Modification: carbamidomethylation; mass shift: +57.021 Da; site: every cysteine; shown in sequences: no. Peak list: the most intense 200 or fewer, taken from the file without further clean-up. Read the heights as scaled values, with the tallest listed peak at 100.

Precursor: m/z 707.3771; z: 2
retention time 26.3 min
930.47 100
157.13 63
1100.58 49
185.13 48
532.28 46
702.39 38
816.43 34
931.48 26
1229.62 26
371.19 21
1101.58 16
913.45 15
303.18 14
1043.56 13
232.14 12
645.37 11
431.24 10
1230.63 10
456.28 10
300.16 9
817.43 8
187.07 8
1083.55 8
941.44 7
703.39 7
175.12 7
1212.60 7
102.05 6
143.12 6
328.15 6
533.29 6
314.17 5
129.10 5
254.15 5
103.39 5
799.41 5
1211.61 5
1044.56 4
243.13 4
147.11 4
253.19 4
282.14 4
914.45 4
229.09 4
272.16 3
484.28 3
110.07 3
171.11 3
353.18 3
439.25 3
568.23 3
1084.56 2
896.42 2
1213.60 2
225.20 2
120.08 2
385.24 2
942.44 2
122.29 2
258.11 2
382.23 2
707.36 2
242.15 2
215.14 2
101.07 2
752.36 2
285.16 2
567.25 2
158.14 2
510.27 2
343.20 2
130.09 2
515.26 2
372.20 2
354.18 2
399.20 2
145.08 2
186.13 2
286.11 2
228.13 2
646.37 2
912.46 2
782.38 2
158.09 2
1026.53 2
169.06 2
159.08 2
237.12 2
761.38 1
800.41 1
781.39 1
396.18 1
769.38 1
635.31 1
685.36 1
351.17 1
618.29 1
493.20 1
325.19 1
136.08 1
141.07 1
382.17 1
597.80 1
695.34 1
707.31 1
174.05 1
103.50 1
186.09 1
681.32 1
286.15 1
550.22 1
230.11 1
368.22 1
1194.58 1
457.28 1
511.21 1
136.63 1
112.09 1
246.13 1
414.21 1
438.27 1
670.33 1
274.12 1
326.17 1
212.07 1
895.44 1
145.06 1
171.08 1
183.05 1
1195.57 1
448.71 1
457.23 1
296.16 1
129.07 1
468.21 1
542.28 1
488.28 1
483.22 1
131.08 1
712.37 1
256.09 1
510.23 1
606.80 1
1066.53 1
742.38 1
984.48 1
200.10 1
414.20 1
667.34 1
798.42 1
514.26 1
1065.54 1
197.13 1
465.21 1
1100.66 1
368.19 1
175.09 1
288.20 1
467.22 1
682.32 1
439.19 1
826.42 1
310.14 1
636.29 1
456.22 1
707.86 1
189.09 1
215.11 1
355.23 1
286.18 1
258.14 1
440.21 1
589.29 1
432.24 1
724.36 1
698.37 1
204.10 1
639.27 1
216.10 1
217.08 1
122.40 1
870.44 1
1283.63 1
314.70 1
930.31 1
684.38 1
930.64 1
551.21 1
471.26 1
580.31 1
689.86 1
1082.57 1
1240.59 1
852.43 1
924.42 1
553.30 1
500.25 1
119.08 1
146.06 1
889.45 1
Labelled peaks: y1 = 175.12, y2 = 232.14, y3 = 303.18, y4 = 431.24, y5 = 532.28, y6 = 645.37, y7 = 702.39, y8 = 816.43, y9 = 930.47, y10 = 1043.56, y11 = 1100.58, y12 = 1229.62, b2 = 185.13, b3 = 314.17, b4 = 371.19, b5 = 484.28, b7 = 712.37, b8 = 769.38, y1-NH3 = 158.09, y2-NH3 = 215.11, y3-NH3 = 286.15, y4-NH3 = 414.21, y5-NH3 = 515.26, y7-H2O = 684.38, y7-NH3 = 685.36, y8-H2O = 798.42, y8-NH3 = 799.41, y9-H2O = 912.46, y9-NH3 = 913.45, y9-NH3 2+ = 457.23, y10-NH3 = 1026.53, y11-H2O = 1082.57, y11-NH3 = 1083.55, y11-NH3 2+ = 542.28, y12-H2O = 1211.61, y12-NH3 = 1212.60, y12-NH3 2+ = 606.80, b3-H2O = 296.16, b4-H2O = 353.18, b6-H2O = 580.31, b7-NH3 = 695.34, b8-NH3 = 752.36, a2 = 157.13, a3 = 286.18, a4 = 343.20, a5 = 456.28, precursor-H2O 2+ = 698.37, int AG = 129.07, int GI-CO = 143.12, int EG-CO = 159.08, int EG-H2O = 169.06, int GI = 171.11, int EG = 187.07, int IT-H2O = 197.13, int QA = 200.10, int IT = 215.14, int IN = 228.13, int NN = 229.09, int TQ = 230.11, int LE = 243.13, int GIT-H2O = 254.15, int GIT = 272.16, int LEG-H2O = 282.14, int GIN = 285.16, int NNG = 286.11, int LEG = 300.16, int GINN = 399.20, int EGIN = 414.20, Imm-Q = 101.07, Imm-E = 102.05, Imm-R-NH3 = 112.09, a2 isotope = 158.14, b2 isotope = 186.13, b4 isotope = 372.20, y4 isotope = 432.24, a5 isotope = 457.28, y5 isotope = 533.29, y6 isotope = 646.37, y7 isotope = 703.39, y8-NH3 isotope = 800.41, y8 isotope = 817.43, y9-NH3 isotope = 914.45, y9 isotope = 931.48, y10 isotope = 1044.56, y11-NH3 isotope = 1084.56, y11 isotope = 1101.58, y12-NH3 isotope = 1213.60, y12 isotope = 1230.63
Peptide candidates: {"ALEGINNGITQAGR": "99%"}
PTMs: none
Chemical formula: C58H100N20O21
Monoisotopic mass: 1412.7372 Da
Mass error: +1.7 ppm
Bonds covered: 12 of 13
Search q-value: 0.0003
Protein's organism: Mus musculus

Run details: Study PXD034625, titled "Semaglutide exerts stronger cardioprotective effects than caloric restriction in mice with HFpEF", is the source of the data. The sample comes from Mus musculus. Recorded for this sample: material: blood plasma. Enzymatic digestion was performed using trypsin. The method of fragmentation was HCD.